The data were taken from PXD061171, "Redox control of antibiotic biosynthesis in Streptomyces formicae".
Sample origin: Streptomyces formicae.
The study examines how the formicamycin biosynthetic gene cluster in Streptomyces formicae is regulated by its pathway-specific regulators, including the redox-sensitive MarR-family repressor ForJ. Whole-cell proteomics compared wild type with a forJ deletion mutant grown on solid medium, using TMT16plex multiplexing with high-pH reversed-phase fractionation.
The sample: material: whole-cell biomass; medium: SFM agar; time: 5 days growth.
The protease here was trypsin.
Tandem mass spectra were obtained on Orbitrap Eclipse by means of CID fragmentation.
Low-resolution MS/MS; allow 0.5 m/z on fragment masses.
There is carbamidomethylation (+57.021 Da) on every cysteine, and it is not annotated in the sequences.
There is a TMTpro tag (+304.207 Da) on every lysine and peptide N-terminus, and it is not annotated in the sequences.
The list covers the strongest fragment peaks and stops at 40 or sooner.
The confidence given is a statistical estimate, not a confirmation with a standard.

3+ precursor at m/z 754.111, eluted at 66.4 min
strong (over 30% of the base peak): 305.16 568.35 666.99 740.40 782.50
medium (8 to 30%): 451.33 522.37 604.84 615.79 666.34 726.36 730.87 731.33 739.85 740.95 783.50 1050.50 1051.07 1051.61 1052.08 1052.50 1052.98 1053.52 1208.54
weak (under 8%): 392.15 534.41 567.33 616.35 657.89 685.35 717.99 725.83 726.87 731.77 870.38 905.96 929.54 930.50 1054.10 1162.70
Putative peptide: KVSSGYTFPYAK (prob. 99%)
Elemental formula: C88[13C]21H169N17[15N]6O27; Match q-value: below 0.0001; Measured neutral mass: 2259.311 Da; Residues the ladder does not order: K1-G5
Identified fragments:
y1: 451.33
y2: 522.37
y3: 685.35
y4: 782.50
y5: 929.54
b5++: 534.41
b6++: 615.79
b7++: 666.34
b8++: 740.40
b10++: 870.38
b8-H2O++: 730.87
y4 iso1: 783.50